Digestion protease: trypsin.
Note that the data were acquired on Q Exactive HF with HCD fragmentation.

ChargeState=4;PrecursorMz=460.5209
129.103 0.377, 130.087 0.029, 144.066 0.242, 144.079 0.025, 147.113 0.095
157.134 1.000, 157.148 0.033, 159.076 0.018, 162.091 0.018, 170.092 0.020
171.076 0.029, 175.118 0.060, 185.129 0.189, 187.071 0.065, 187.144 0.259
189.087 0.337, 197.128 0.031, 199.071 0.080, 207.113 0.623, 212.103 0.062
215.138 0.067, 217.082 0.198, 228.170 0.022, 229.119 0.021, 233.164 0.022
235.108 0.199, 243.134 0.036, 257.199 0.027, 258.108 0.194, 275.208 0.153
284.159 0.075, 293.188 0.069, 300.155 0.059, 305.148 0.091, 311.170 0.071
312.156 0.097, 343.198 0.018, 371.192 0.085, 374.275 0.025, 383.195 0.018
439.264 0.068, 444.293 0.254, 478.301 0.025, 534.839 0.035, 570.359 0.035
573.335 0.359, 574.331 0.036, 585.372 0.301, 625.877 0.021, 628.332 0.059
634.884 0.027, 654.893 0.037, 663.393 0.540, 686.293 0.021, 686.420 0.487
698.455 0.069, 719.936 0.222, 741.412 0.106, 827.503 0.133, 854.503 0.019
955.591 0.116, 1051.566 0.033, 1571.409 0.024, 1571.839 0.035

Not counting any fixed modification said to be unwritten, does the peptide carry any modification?
Negative.

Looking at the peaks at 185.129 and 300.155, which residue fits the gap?
A gap of 115.026 fits aspartate (D), residue mass 115.027.

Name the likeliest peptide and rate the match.
1) AIDTIGEALKELPNVKK (prob. 99%)

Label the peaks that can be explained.
  157.134 a2
  663.393 y12++
  129.103 y1-H2O
  585.372 y5
  719.936 y13++
  258.108 int(GEA)
  185.129 b2
  275.208 y2
  827.503 y7
  955.591 y8
  147.113 y1
  371.192 int(IGEA)
  311.170 int(PNV)
  698.455 y6
  293.188 y5++
  439.264 int(PNVK)
  300.155 b3
  570.359 y10++
  534.839 y9++
  130.087 y1-NH3
  257.199 y2-H2O
  634.884 y11++
  374.275 y3
  478.301 y8++
  625.877 y11-H2O++
  383.195 b4-H2O

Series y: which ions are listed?
y1, y2, y3, y5, y6, y7, y8, y9, y10, y11, y12 and y13.